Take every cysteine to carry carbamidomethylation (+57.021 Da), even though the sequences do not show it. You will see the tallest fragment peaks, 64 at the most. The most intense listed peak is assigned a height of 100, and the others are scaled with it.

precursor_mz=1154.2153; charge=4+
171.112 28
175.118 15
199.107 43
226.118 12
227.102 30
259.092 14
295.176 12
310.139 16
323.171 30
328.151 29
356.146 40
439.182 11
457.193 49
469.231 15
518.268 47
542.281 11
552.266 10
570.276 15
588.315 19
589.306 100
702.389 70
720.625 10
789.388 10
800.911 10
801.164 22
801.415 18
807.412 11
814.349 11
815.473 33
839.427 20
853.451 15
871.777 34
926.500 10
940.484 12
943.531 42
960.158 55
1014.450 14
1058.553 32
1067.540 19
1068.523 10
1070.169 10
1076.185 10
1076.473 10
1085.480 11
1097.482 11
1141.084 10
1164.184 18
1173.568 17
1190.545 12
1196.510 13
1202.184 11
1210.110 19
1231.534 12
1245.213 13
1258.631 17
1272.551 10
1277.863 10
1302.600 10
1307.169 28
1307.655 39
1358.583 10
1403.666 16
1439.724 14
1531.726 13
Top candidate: TPEELEDDS(ph)DFEQEDYDVRS(ph)RTS(ph)VQTEDDQLIAGQSAR (0.15); alternatively TPEELEDDS(ph)DFEQEDY(ph)DVRS(ph)RTSVQTEDDQLIAGQSAR (0.10); alternatively TPEELEDDS(ph)DFEQEDY(ph)DVRSRTS(ph)VQTEDDQLIAGQSAR (0.10); alternatively TPEELEDDS(ph)DFEQEDYDVRS(ph)RT(ph)SVQTEDDQLIAGQSAR (0.10)
Measured neutral mass: 4612.832 Da
Matched peaks, taking the likeliest candidate: {"589.306": "y6", "702.389": "y7", "457.193": "b4", "518.268": "y5", "199.107": "b2", "943.531": "y9", "356.146": "int(PEE)", "815.473": "y8", "1058.553": "y10", "227.102": "int(PE)", "328.151": "b3", "171.112": "a2", "1403.666": "y13", "310.139": "b3-H2O", "175.118": "y1", "570.276": "b5", "469.231": "int(PEEL)", "259.092": "int(EE)", "1531.726": "y14", "542.281": "a5", "814.349": "b7", "439.182": "b4-H2O", "926.500": "y9-NH3", "552.266": "b5-H2O"}

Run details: Taxonomy: Mus musculus. The sample: strain: C57; material: sensorimotor cortex homogenate; treatment: alpha-synuclein preformed fibrils; time: 3 months post-injection; extract: phosphopeptide enrichment (PolyMAC). Peptides were generated by digestion with trypsin. Peptides were fragmented with HCD and the spectra were recorded on Orbitrap Fusion Lumos.